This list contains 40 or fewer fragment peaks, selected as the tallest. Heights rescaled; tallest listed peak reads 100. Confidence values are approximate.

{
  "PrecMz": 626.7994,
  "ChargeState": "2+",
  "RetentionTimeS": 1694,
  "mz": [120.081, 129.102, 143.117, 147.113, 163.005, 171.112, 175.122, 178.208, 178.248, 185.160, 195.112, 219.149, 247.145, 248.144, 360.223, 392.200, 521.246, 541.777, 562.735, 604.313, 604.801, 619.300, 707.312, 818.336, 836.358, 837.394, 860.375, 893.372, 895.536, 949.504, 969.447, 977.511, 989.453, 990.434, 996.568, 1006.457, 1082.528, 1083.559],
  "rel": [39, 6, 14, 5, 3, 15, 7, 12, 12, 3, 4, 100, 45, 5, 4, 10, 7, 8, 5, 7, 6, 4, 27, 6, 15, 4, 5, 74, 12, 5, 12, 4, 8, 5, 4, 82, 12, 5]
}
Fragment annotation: y1 +K = 147.11 | y3 +NM = 392.20 | y4 +E = 521.25 | y6 +GE = 707.31 | y7 +E = 836.36 | y8 +G = 893.37 | y9 +L = 1006.46 | b2 +FV = 247.15 | b3 +L = 360.22 | y1-18 = 129.10 | y7-18 = 818.34 | a2 = 219.15 | internal LG-28 = 143.12 | internal LG = 171.11 | immonium F = 120.08
Best match: FVLGEGEENMK 99%
Modified residues: none | Precursor error: +3.0 ppm | Intensity explained: 75% | Bond coverage: 7 of 10 | Measured neutral mass: 1251.584 Da | Residues whose order the peaks leave open: F1-V2, G6-E7, N9-M10

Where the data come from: Material from Pyropia haitanensis was analysed. Sample details: material: thalli; treatment: hydrated (control). Protease: trypsin. Instrument: Orbitrap Fusion Lumos; fragmentation: HCD.